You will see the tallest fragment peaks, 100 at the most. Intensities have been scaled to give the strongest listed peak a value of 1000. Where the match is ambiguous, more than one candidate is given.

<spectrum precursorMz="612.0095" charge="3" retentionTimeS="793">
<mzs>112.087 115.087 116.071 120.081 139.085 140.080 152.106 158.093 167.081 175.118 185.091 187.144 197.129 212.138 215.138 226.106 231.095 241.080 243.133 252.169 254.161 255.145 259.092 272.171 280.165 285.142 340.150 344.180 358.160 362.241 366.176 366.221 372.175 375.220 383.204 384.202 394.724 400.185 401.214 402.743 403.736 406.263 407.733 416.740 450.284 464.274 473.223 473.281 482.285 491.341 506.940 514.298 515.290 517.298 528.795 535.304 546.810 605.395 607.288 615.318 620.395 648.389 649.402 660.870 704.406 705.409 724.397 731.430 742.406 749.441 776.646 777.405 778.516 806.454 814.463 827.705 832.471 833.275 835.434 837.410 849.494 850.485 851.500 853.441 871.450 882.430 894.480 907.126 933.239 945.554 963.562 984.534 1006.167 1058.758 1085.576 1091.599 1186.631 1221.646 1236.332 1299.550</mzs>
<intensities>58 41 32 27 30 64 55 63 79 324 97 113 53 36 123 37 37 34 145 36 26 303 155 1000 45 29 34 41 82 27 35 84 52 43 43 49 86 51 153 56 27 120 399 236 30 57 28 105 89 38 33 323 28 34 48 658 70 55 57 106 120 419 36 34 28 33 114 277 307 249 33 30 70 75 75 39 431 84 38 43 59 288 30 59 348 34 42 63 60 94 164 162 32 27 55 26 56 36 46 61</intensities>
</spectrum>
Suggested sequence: [TMTpro]-TELTTLEEVLEPR
Probability correct: 0.99
Competing matches: none found
Mods: a TMTpro tag on the N-terminus; Calculated monoisotopic mass: 1833.0056 Da; Precursor error: +0.6 ppm; Explained intensity: 67%; Bonds covered: 12 of 12; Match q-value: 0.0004; Taxon: Homo sapiens
Peak assignments: y1 (175.118), y2 (272.171), y3 (401.214), y4 (514.298), y6 (742.406), y7 (871.450), y8 (984.534), y9 (1085.576), y10 (1186.631), b1 (406.263), b2 (535.304), b3 (648.389), b4 (749.441), b5 (850.485), b6 (963.562), b8 (1221.646), y1-NH3 (158.093), y2-H2O (254.161), y2-NH3 (255.145), y3-H2O (383.204), y6-H2O (724.397), y7-H2O (853.441), b2-H2O (517.298), b4-H2O (731.430), b5-H2O (832.471), b6-H2O (945.554), a3 (620.395), internal LT-CO (187.144), internal LT-H2O (197.129), internal LT (215.138), internal EE-CO (231.095), internal EE-H2O (241.080), internal EL (243.133), internal EE (259.092), internal EEV-H2O (340.150), internal ELT (344.180), internal EEV (358.160), internal LEE (372.175), internal TLEE (473.223), immonium R-NH3 (112.087)

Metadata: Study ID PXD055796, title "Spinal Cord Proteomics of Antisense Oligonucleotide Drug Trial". Taxonomy: Homo sapiens. Conditions of this sample: run type: fraction series; material: spinal cord tissue; extract: high-pH reversed-phase peptide fraction; fraction: 57. Peptides were generated by digestion with trypsin. The instrument was Orbitrap Astral, and the fragmentation method was HCD.